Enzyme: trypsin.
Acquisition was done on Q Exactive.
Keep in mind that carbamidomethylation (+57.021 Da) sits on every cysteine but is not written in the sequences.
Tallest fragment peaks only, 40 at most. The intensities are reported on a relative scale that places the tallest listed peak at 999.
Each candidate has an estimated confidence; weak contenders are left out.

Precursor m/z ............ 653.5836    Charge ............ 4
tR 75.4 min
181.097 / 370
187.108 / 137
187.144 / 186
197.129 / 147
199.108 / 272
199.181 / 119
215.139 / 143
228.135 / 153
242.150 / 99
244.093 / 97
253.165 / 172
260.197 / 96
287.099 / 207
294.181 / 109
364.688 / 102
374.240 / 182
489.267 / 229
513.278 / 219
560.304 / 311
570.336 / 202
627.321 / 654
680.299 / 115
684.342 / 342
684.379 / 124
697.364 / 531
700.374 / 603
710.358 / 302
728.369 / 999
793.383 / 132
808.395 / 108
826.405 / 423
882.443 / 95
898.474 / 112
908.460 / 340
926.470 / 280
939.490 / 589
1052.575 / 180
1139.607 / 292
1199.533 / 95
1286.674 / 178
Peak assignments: 260.197 = y2 | 374.240 = y3 | 489.267 = y4 | 560.304 = y5 | 697.364 = y6 | 826.405 = y7 | 939.490 = y8 | 1052.575 = y9 | 1139.607 = y10 | 1286.674 = y11 | 513.278 = b4 | 627.321 = b5 | 728.369 = b6 | 364.688 = b6++ | 926.470 = b8 | 253.165 = b2-NH3 | 710.358 = b6-H2O | 808.395 = b7-NH3 | 908.460 = b8-H2O | 700.374 = a6 | 898.474 = a8 | 181.097 = internal TP-H2O | 187.144 = internal TL-CO | 197.129 = internal TL-H2O | 199.108 = internal TP | 215.139 = internal TL | 228.135 = internal LN | 244.093 = internal NE | 287.099 = internal NGD
Best match: LRNENTPTLNGDFSIIEHADNIK (99%)
Elemental formula: C112H179N33O39 | Theoretical neutral mass: 2610.3038 Da | Precursor mass error: +0.6 ppm | Bonds covered: 14 of 22 | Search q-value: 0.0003 | Cleavage: one end was not made by the enzyme | Order not fixed by the main ion series: L1-E4, P7-T8, L9-D12, I22-K23